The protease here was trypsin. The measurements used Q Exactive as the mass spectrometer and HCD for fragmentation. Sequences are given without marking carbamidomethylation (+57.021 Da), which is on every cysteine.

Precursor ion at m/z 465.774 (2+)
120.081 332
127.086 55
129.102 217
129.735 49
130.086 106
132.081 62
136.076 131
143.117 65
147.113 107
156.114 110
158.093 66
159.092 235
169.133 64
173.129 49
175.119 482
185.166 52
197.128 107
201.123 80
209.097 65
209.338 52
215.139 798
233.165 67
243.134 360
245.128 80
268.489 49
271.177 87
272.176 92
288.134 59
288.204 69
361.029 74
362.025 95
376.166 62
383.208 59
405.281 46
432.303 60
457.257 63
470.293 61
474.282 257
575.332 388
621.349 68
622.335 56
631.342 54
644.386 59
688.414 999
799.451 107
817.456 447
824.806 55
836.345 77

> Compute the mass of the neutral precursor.
That works out to 929.533 Da: (m/z − 1.00728) × 2.

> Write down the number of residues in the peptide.
7 residues long.

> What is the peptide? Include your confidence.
{"IELTWLR": "99%"}

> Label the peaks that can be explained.
y1 175.119, y2 288.204, y3 474.282, y4 575.332, y5 688.414, y6 817.456, b2 243.134, y1-NH3 158.093, y2-NH3 271.177, y6-H2O 799.451, a2 215.139, internal-TW 288.134, Imm-W 159.092